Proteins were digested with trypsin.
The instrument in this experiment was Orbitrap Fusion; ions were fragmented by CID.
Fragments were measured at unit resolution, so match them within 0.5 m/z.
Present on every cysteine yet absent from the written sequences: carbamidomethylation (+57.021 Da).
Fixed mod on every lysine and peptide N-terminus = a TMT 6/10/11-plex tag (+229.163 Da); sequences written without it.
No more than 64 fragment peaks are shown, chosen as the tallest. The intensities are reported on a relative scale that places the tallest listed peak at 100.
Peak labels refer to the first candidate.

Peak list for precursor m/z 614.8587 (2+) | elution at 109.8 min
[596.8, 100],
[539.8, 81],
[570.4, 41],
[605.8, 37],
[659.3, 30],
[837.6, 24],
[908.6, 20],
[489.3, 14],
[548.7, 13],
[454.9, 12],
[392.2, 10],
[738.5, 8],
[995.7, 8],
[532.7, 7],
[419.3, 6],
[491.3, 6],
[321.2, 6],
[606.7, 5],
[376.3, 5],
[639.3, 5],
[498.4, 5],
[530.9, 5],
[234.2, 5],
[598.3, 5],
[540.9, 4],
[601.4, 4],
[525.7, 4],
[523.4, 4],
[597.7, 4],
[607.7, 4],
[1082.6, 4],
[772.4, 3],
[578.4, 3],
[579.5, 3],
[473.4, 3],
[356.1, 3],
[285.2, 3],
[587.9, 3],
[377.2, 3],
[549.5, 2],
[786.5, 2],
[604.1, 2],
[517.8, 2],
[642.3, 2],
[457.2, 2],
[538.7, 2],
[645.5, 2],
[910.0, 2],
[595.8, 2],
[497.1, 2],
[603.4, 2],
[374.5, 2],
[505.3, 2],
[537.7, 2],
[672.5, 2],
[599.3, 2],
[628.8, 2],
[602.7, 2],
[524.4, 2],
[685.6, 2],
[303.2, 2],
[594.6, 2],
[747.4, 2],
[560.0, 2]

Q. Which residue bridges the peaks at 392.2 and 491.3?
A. With a residue mass of 99.1, valine (V) matches the gap of 99.1.

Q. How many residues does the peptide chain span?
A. A total of 10 residues.

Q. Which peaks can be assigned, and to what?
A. 234.2 -> y_2, 321.2 -> y_3, 392.2 -> y_4, 457.2 -> b_2, 491.3 -> y_5, 570.4 -> b_3, 605.8 -> precursor-H2O^2, 642.3 -> y_7-NH3, 659.3 -> y_7, 738.5 -> b_5, 772.4 -> y_8, 837.6 -> b_6, 908.6 -> b_7, 995.7 -> b_8

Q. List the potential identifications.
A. NIIPAVASTN [99%]

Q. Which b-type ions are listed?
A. b2, b3, b5, b6, b7 and b8.

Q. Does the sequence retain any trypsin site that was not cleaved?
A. There are none.

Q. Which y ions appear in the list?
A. y2, y3, y4, y5, y7 and y8.